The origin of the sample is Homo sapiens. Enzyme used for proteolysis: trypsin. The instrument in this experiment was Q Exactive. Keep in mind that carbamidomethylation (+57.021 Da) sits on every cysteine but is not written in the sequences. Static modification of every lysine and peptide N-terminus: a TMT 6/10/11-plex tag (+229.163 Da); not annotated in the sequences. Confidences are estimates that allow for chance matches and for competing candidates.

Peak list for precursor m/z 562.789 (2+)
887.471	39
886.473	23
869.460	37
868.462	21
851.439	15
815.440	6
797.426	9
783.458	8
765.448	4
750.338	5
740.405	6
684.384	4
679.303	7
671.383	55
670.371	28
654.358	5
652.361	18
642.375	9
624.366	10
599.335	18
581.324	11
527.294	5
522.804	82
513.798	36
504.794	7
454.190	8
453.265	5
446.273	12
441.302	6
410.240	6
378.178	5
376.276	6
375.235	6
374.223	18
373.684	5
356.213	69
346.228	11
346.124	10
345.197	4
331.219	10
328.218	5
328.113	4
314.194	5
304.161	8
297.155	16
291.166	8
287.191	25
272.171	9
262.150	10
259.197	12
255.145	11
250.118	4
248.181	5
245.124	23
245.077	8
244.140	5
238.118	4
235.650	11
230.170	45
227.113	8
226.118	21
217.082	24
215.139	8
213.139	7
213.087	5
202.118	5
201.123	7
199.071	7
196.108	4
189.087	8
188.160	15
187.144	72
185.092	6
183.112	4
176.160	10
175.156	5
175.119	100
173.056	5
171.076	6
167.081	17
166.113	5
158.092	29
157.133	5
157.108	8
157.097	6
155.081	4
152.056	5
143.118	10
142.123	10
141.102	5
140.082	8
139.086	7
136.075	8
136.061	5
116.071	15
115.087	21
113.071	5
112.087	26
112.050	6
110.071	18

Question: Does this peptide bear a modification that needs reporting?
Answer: Yes. Mods: phosphorylation on S2.

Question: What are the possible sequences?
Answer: GS[Phospho]PQAISR
Estimated confidence: confident

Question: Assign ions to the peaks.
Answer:
175.119: y1
262.150: y2
375.235: y3
446.273: y4
671.383: y6
287.191: b1
454.190: b2
679.303: b4
750.338: b5
157.108: y1-H2O
158.092: y1-NH3
244.140: y2-H2O
245.124: y2-NH3
654.358: y6-NH3
740.405: y7-H3PO4
356.213: b2-H3PO4
453.265: b3-H3PO4
581.324: b4-H3PO4
652.361: b5-H3PO4
765.448: b6-H3PO4
259.197: a1
513.798: precursor-H3PO4(2+)
297.155: internal PQA
410.240: internal PQAI
112.087: R-NH3 immonium
230.170: cleaved tag

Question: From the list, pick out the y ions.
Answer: y1, y2, y3, y4 and y6.

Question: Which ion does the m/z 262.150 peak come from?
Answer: mz=262.150; ion=y2; description=the last 2 residues (SR), charge 1+

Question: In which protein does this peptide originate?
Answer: Protein ELYS (AHCTF1, Q8WYP5), residues 1159 to 1166.